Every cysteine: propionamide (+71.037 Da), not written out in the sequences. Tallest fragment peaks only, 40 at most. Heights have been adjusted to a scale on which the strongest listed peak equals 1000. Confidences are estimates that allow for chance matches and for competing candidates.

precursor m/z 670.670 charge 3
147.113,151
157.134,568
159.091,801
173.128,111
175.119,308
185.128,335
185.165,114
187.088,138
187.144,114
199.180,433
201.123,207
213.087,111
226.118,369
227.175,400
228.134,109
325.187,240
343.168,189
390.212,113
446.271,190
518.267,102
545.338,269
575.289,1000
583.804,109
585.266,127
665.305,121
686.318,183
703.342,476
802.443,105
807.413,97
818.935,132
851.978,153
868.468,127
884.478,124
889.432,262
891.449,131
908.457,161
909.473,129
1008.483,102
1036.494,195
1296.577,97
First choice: ILYPQVMEFWQGQTNR - 0.99
Molecular formula: C92H136N24O25S
Monoisotopic mass: 2008.9829 Da
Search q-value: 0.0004
Source protein: Pyridoxine-5'-phosphate oxidase (PNPO, Q5E9K3)
Residues: 210-225
Taxon: Bos taurus
Neutral mass: 2008.988 Da
Order taken from the database: Y3-V6, M7-E8, T14-N15
Peak assignments:
147.113,151 "none"
157.134,568 "none"
159.091,801 "W immonium"
173.128,111 "none"
175.119,308 "y1"
185.128,335 "none"
185.165,114 "none"
187.088,138 "none"
187.144,114 "none"
199.180,433 "a2"
201.123,207 "none"
213.087,111 "none"
226.118,369 "internal PQ"
227.175,400 "b2"
228.134,109 "internal QV"
325.187,240 "internal PQV"
343.168,189 "y6-H2O²⁺"
390.212,113 "y3"
446.271,190 "none"
518.267,102 "y4"
545.338,269 "none"
575.289,1000 "y5"
583.804,109 "none"
585.266,127 "internal PQVME"
665.305,121 "none"
686.318,183 "y6-NH3"
703.342,476 "y6"
802.443,105 "none"
807.413,97 "none"
818.935,132 "none"
851.978,153 "none"
868.468,127 "none"
884.478,124 "none"
889.432,262 "y7"
891.449,131 "none"
908.457,161 "none"
909.473,129 "none"
1008.483,102 "none"
1036.494,195 "y8"
1296.577,97 "y10"

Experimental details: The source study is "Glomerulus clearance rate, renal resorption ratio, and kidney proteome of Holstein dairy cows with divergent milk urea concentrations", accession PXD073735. The biological source of the sample is Bos taurus. The sample: strain: German Holstein; material: kidney cortex and medulla; medium: total mixed ration, 15% crude protein. The digesting enzyme was trypsin. Acquisition was done on Q Exactive HF.